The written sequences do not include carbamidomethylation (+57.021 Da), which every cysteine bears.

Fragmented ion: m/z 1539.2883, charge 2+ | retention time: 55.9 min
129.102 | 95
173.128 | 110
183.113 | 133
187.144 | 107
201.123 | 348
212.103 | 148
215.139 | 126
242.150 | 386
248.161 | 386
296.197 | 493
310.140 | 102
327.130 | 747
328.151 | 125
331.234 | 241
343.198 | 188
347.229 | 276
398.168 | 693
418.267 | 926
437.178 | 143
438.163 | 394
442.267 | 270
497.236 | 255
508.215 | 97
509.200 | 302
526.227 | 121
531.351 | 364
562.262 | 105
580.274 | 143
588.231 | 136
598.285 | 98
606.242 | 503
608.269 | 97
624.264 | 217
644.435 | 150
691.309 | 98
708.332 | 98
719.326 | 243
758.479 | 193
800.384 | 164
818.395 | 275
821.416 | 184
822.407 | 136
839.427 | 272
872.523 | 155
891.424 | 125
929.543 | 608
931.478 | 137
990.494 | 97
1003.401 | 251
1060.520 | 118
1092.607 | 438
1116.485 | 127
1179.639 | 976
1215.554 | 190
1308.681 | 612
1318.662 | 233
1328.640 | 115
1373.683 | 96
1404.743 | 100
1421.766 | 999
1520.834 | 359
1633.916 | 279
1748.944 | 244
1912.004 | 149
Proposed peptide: VTIQPNDAPETYDLVLESYGNNLIAVTK [99%]
PTMs: none; Calculated monoisotopic mass: 3076.5605 Da; Bond coverage: 19 of 27; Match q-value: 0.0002; Neutral mass: 3076.562 Da; Cleavage: one end was not made by the enzyme
Explained peaks: 248.161 [y2 +TK]; 347.229 [y3 +V]; 418.267 [y4 +A]; 531.351 [y5 +I]; 644.435 [y6 +L]; 758.479 [y7 +N]; 872.523 [y8 +N]; 929.543 [y9 +G]; 1092.607 [y10 +Y]; 1179.639 [y11 +S]; 1308.681 [y12 +E]; 1421.766 [y13 +L]; 1520.834 [y14 +V]; 1633.916 [y15 +L]; 1748.944 [y16 +D]; 1912.004 [y17 +Y]; 1318.662 [y24^2+]; 201.123 [b2 +VT]; 442.267 [b4 +IQ]; 839.427 [b8]; 129.102 [y1-H2O]; 1404.743 [y13-NH3]; 1373.683 [y25-H2O^2+]; 183.113 [b2-H2O]; 296.197 [b3-H2O]; 821.416 [b8-H2O]; 822.407 [b8-NH3]; 173.128 [a2]; 187.144 [internal TI-CO]; 212.103 [internal PN]; 215.139 [internal TI]; 242.150 [internal IQ]; 310.140 [internal PET-H2O]; 327.130 [internal PND]; 328.151 [internal PET]; 343.198 [internal TIQ]; 398.168 [internal PNDA]; 606.242 [internal PETYD]; 624.264 [internal PNDAPE]; 719.326 [internal PETYDL]

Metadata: organism=Prevotella intermedia ATCC 25611 = DSM 20706. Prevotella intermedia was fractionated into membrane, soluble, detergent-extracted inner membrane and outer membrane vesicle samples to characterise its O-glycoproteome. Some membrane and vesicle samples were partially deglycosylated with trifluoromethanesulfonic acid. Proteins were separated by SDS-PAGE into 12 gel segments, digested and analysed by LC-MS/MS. Sample conditions: strain: ATCC 25611. The protein sample was treated with trypsin for digestion. Spectrometer: Orbitrap Fusion Lumos.